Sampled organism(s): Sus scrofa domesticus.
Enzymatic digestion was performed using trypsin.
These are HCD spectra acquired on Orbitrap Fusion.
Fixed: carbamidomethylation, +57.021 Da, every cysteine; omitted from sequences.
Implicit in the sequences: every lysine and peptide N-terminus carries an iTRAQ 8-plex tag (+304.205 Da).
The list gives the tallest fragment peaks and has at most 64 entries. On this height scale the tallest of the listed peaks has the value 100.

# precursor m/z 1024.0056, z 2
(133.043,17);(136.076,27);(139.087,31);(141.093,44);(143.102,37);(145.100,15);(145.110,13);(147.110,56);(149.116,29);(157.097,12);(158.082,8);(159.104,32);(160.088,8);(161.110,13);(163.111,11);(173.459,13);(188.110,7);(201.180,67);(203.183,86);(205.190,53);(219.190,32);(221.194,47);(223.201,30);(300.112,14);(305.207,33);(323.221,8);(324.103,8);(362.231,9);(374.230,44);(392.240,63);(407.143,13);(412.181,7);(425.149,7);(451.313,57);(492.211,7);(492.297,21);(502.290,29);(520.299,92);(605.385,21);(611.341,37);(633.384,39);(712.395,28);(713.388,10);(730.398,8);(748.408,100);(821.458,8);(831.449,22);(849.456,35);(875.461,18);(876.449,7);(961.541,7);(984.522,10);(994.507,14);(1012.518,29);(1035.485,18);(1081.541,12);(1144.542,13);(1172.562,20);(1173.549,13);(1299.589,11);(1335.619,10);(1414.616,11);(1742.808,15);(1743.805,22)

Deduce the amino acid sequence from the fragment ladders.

Converting the precursor at m/z 1024.0056 (2+) to neutral mass gives 2045.997 Da.

Take water plus a proton (19.018) as the start and read the y series from the C-terminus:
y1 451.313: +432.295 = K(+304.21)
y2 611.341: +160.028 = C(+57.02)
y3 712.395: +101.054 = T
y4 875.461: +163.066 = Y
y5 1035.485: +160.024 = C(+57.02)
y7 1299.589: +264.104 = possibly T + Y (order not shown)
y8 1414.616: +115.027 = D
Subtracting the last y ion from MH+: 632.39 = unidentified residues

b series (read from the N-terminus; start 1.007, a proton):
b1 392.240: +391.233 = S with the terminal +304.21
b2 520.299: +128.059 = Q
b3 633.384: +113.085 = L/I
b4 748.408: +115.024 = D
b5 849.456: +101.048 = T
b6 1012.518: +163.062 = Y
b7 1172.562: +160.044 = C(+57.02)
b8 1335.619: +163.057 = Y
Interval from the last b ion to the full peptide (MH+ less H2O): 693.37 = unidentified residues

With a calculated mass of 2046.001 Da, SQIDTYCYTCK is the matched peptide. The steps do not tell L from I, so the letters chosen there are not shown by the ladders.

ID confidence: 0.99
Fragment ions: 133.043: Imm-C(cam); 136.076: Imm-Y; 392.240: b1+; 425.149: internal TYC; 451.313: y1+; 492.297: a2+; 502.290: b2-H2O+; 520.299: b2+; 605.385: a3+; 611.341: y2+; 633.384: b3+; 712.395: y3+; 730.398: b4-H2O+; 748.408: b4+; 821.458: a5+; 831.449: b5-H2O+; 849.456: b5+; 875.461: y4+; 984.522: a6+; 994.507: b6-H2O+; 1012.518: b6+; 1035.485: y5+; 1172.562: b7+; 1299.589: y7+; 1335.619: b8+; 1414.616: y8+